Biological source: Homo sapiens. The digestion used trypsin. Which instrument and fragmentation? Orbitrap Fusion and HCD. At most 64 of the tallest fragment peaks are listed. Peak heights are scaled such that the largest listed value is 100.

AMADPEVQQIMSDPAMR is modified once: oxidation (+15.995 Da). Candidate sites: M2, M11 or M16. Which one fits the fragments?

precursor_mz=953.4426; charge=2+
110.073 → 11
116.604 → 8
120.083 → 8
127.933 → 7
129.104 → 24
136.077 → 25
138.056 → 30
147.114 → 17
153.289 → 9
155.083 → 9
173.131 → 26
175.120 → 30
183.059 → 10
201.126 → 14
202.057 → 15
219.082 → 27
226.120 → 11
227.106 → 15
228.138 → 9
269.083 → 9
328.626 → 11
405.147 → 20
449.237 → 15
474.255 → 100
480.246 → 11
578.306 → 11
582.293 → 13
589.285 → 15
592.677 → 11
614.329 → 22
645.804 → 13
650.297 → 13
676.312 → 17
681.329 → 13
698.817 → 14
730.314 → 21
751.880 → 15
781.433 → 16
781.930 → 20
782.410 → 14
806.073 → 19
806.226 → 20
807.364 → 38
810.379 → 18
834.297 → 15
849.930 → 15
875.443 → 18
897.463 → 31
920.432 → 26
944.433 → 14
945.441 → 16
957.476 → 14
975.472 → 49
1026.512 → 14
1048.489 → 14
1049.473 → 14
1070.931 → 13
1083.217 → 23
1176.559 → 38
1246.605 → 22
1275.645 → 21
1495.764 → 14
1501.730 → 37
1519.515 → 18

The modification is assigned to M2: AM(ox)ADPEVQQIMSDPAMR. A fit to y(7) at 807.364, y(10) at 1176.559 and y(13) at 1501.730 is obtained with M2 and not with M11. Supporting ion data: y(4) at 474.255, y(7) at 807.364 and y(10) at 1176.559. Fit: M2, not M16.

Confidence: 0.99
Ions assigned: b(2)-CH4SO = 155.083, y(1) = 175.120, b(2) = 219.082, b(3)-CH4SO = 226.120, b(4) = 405.147, y(4) = 474.255, internal-PEVQQ = 582.293, y(5) = 589.285, y(6) = 676.312, b(7) = 730.314, y(7) = 807.364, y(8) = 920.432, p-H2O++ = 944.433, y(9) = 1048.489, y(10) = 1176.559, y(11) = 1275.645, y(13) = 1501.730